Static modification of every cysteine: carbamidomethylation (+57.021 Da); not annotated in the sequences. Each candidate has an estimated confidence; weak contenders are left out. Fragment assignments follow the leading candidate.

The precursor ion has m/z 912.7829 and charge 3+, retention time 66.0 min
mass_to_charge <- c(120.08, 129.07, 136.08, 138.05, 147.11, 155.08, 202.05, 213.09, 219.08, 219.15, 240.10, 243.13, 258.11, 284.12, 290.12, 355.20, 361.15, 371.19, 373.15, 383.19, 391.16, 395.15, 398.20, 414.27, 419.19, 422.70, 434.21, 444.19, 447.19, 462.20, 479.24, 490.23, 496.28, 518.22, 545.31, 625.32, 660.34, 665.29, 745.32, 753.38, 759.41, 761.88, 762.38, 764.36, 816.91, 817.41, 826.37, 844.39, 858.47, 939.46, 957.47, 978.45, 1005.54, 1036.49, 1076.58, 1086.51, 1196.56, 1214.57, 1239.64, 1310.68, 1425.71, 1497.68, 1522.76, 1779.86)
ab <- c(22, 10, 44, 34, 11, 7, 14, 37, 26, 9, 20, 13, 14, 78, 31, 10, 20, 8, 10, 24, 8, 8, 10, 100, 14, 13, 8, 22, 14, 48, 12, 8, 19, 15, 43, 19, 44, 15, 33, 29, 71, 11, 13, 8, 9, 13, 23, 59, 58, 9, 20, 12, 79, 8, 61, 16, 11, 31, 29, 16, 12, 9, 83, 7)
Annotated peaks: 120.08 (immonium F), 136.08 (immonium Y), 147.11 (y1), 155.08 (b2-CH4SO), 213.09 (int PD), 219.08 (b2), 240.10 (int EQ-H2O), 243.13 (int IE), 258.11 (int EQ), 284.12 (int PAD), 290.12 (b3), 361.15 (b4), 371.19 (int IEQ), 383.19 (int PADV), 391.16 (int M[Oxidation]AAT), 398.20 (b5-CH4SO), 414.27 (y4), 434.21 (a5), 444.19 (b5-H2O), 447.19 (int PDAY), 462.20 (b5), 496.28 (int PADVI), 518.22 (int PDAYA), 545.31 (y5), 625.32 (int PADVIE), 660.34 (y6), 665.29 (int PDAYAF), 745.32 (b8), 753.38 (y14-NH3++), 759.41 (y7), 761.88 (y14++), 762.38 (y14++ 13C), 816.91 (y15-H2O++), 817.41 (y15-H2O++ 13C), 826.37 (b9-H2O), 844.39 (b9), 858.47 (y8), 939.46 (b10-H2O), 957.47 (b10), 1005.54 (y9), 1076.58 (y10), 1086.51 (b11), 1196.56 (b12-H2O), 1214.57 (b12), 1239.64 (y11), 1310.68 (y12), 1425.71 (y13), 1497.68 (b15), 1522.76 (y14), 1779.86 (y16)
Peptide call: AM[Oxidation]AATPADVIEQPDAYAFVVDMPGIK - firm
Mods: oxidation on M2
Calculated monoisotopic mass: 2735.3186 Da
Explained intensity: 89%
Bond coverage: 20 of 25
Taxon: Brassica napus
Residues whose order the peaks leave open: A1-M2, P6-D8, P23-I25

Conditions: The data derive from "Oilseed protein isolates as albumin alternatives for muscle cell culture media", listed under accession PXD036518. Experimental condition: organism: Brassica napus; material: rapeseed protein isolate; extract: alkaline extraction, acid precipitation, soluble at pH 7.2, ultrafiltration 3 kDa. Protease: trypsin. Measured on Orbitrap Exploris 480 (HCD).